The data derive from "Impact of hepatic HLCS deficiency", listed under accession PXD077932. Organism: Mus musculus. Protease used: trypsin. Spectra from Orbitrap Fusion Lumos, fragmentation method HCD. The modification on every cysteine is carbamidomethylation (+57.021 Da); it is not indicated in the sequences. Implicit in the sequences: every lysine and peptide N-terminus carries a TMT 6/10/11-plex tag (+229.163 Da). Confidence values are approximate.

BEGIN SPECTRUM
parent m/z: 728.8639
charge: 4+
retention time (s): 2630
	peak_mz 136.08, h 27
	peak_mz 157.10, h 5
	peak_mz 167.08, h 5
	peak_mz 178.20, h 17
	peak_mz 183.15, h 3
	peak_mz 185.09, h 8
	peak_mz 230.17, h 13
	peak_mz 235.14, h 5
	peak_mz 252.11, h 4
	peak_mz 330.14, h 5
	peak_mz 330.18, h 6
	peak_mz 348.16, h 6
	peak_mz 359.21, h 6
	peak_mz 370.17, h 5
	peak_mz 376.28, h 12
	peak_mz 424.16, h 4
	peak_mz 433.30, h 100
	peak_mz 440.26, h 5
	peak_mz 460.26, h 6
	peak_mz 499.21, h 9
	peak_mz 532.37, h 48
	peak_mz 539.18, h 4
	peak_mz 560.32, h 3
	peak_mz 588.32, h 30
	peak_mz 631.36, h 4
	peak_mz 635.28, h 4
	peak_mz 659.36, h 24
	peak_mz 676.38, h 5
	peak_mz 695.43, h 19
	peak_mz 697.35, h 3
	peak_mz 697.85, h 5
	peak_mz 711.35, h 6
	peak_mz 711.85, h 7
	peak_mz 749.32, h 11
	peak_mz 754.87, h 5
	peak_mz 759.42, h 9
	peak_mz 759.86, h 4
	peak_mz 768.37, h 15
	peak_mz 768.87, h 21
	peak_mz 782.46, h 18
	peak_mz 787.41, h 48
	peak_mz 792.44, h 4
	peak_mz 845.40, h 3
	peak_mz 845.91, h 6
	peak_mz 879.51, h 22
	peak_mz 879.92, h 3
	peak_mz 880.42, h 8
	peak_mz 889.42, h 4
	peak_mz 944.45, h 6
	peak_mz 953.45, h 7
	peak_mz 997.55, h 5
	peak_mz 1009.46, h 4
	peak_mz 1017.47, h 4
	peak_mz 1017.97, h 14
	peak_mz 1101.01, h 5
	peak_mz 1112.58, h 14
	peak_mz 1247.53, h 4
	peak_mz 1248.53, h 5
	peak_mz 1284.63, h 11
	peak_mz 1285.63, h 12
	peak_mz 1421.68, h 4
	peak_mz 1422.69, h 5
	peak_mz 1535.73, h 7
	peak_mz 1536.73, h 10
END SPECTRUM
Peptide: ETQAQPLDGDHNPGSQEPSYVGK
Match confidence: 99%
Monoisotopic mass: 2911.4354 Da
Bond coverage: 17 of 22
Stretches of unproven order: P6-L7, G9-D10, P13-G14, S15-E17
Fragment ions:
mz,ion
136.08,Y immonium
157.10,internal VG
167.08,internal PS-H2O
185.09,internal PS
230.17,whole tag
252.11,internal HN
330.14,internal PSY-H2O
348.16,internal PSY
359.21,b1
370.17,internal PGSQ
376.28,y1
424.16,internal GDHN
433.30,y2
440.26,y6++
460.26,b2
499.21,internal PGSQE
532.37,y3
560.32,a3
588.32,b3
631.36,a4
635.28,internal PLDGDH
659.36,b4
695.43,y4
711.35,b11++
711.85,b11++ 13C
759.42,a5
759.86,b12-NH3++
768.37,b12++
768.87,b12++ 13C
782.46,y5
787.41,b5
845.40,b14++
845.91,b14++ 13C
879.51,y6
879.92,b15-H2O++
880.42,b15-NH3++
944.45,b16-NH3++
997.55,b7
1017.47,b17++
1101.01,b19-NH3++
1112.58,b8
1284.63,b10
1285.63,b10 13C
1421.68,b11
1422.69,b11 13C
1535.73,b12
1536.73,b12 13C